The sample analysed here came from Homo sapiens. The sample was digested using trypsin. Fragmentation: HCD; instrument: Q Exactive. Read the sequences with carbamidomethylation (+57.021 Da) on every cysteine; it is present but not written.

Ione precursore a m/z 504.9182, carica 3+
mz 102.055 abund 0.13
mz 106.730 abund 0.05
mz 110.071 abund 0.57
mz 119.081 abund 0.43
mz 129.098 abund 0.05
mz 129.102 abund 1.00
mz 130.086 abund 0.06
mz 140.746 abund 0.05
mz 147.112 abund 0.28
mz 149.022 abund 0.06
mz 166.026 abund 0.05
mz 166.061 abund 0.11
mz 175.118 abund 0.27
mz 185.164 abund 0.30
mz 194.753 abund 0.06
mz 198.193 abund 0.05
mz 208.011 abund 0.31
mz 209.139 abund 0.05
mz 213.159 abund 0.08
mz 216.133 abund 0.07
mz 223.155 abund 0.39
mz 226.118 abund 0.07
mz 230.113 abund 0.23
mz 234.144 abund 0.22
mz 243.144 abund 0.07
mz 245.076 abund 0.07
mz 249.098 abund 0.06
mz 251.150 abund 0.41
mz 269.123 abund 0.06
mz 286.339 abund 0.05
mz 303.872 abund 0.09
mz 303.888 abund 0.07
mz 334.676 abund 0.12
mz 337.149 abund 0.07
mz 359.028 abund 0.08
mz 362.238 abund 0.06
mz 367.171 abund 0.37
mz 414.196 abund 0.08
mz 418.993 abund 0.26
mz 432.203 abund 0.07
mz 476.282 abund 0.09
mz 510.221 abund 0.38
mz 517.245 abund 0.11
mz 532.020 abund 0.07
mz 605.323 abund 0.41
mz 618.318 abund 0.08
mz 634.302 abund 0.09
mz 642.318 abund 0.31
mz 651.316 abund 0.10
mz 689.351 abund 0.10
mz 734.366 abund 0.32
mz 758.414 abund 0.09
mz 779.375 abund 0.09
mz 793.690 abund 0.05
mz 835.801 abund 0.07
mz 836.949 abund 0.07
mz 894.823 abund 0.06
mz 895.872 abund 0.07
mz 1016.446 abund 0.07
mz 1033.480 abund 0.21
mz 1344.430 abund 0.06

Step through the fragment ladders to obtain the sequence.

The precursor ion (m/z 504.9182, charge 3+) has a neutral mass of 1511.733 Da.

y ions: C-terminus first, starting mass water plus a proton (19.018):
y1 147.112: +128.094 = K
y2 234.144: +87.032 = S
y3 362.238: +128.094 = K
y4 476.282: +114.044 = N
y5 605.323: +129.041 = E
y6 734.366: +129.043 = E
y 1033.480: +299.114 = a gap of unknown composition
From the final y ion to the full peptide (MH+): 479.26 = a gap of unknown composition

b ladder as read from the N-terminus, with a proton (1.007) as the base:
b2 230.113: +229.106 = a gap that fits Q + T (order open)
b3 367.171: +137.058 = H
b 651.316: +284.145 = a gap that fits F + H, or Q + R (order open)
b 779.375: +128.059 = Q

From b 367.171, y 1033.480 and the neutral mass: 113.10 = L/I
From b 651.316, y 1033.480 and the neutral mass: 171.05 = a gap that fits G + N (order open)

What the steps support is <229.106>HL<171.05>QEENKSK; they leave the rest open. Leu and Ile weigh the same, so both are written L.

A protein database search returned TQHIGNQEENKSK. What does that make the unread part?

229.106: TQ, 229.106 by calculation
171.05: GN, 171.064 by calculation
Peptide mass: 1511.733 Da (calculated).

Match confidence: confident
Peaks accounted for:
| m/z | ion |
|---|---|
| 102.055 | Imm-E |
| 110.071 | Imm-H |
| 129.102 | y1-H2O |
| 130.086 | y1-NH3 |
| 147.112 | y1 |
| 216.133 | y2-H2O |
| 223.155 | HI-CO internal |
| 230.113 | b2 |
| 234.144 | y2 |
| 243.144 | NK internal |
| 251.150 | HI internal |
| 362.238 | y3 |
| 367.171 | b3 |
| 476.282 | y4 |
| 517.245 | y9^2+ |
| 605.323 | y5 |
| 642.318 | y11^2+ |
| 651.316 | b6 |
| 734.366 | y6 |
| 779.375 | b7 |
| 1033.480 | y9 |